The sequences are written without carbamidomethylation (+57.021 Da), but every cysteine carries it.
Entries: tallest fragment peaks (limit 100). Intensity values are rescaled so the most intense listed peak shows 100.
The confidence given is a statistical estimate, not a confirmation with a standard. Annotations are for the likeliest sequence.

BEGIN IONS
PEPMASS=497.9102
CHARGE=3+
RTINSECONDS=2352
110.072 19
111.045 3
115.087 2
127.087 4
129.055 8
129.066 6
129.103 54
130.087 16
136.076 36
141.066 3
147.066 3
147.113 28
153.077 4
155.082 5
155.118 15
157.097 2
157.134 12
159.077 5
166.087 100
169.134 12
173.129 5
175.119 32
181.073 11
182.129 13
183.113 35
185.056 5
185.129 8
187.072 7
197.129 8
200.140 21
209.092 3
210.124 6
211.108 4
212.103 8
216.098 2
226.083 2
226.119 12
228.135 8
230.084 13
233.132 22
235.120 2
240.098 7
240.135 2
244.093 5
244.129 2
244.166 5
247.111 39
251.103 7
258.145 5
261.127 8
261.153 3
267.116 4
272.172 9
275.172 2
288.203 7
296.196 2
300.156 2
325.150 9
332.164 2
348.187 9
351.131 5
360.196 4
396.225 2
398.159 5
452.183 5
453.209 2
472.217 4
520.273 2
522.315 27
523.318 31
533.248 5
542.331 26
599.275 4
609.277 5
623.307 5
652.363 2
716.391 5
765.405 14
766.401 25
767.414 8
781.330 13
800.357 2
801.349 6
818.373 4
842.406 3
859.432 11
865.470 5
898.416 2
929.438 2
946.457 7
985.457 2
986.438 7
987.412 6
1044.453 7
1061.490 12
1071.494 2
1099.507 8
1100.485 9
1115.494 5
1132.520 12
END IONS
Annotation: [(147.11, "y1"), (261.15, "y2"), (348.19, "y3"), (859.43, "y7"), (946.46, "y8"), (1061.49, "y9"), (1132.52, "y10"), (623.31, "y11++"), (247.11, "b2"), (360.20, "b3"), (129.10, "y1-H2O"), (130.09, "y1-NH3"), (244.13, "y2-NH3"), (166.09, "y3-NH3++"), (842.41, "y7-NH3"), (929.44, "y8-NH3"), (1044.45, "y9-NH3"), (1115.49, "y10-NH3"), (183.11, "b2-CH4SO"), (296.20, "b3-CH4SO"), (300.16, "int LAD"), (332.16, "int M[+15.9949]LA"), (599.28, "int PREES")]
Proposed sequence: VM[+15.9949]LADSPREESNK
Reliability: 99%
Molecular formula: C60H102N18O24S
Precursor mass error: +3.5 ppm
Cleavages seen: 8 of 12
Precursor neutral mass: 1490.709 Da
Order taken from the database: V1-M2, P7-E10

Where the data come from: Organism: Homo sapiens. Cleaved with trypsin. The fragmentation method was HCD.